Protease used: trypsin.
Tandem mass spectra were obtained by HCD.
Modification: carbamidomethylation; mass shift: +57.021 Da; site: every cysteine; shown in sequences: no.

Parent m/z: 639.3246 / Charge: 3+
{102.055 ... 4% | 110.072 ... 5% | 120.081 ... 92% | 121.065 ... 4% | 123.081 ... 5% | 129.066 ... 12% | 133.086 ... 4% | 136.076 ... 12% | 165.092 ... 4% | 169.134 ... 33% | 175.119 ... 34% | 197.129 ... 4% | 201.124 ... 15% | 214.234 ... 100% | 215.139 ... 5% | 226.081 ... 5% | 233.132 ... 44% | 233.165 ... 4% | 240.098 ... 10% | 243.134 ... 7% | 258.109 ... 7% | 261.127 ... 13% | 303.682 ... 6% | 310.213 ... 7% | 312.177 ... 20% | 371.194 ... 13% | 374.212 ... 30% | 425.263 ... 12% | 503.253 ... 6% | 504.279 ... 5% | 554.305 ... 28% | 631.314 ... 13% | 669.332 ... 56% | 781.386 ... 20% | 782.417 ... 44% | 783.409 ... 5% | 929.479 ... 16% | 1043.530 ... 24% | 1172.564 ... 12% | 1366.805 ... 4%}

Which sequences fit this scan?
{"M(ox)LIEQLENFLDEIHR": 0.99}

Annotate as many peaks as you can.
{"imm. E": 102.06, "imm. H": 110.07, "imm. F": 120.08, "y1": 175.12, "b2-CH4SO": 197.13, "int(IE-CO)": 215.14, "a2": 233.13, "int(EQ-H2O)": 240.10, "int(IE)": 243.13, "int(EQ)": 258.11, "b2": 261.13, "b3-CH4SO": 310.21, "y2": 312.18, "int(IEQ)": 371.19, "b3": 374.21, "y3": 425.26, "b4": 503.25, "y4": 554.31, "b5": 631.31, "y5": 669.33, "y6": 782.42, "y7": 929.48, "y8": 1043.53, "y9": 1172.56}

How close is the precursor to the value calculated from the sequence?
The calculated m/z comes out at 639.3243, for an error of +0.5 ppm.

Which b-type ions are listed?
b2, b3, b4 and b5.

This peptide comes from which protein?
Integrator complex subunit 6 (INTS6, Q9UL03, Homo sapiens), residues 862 to 876.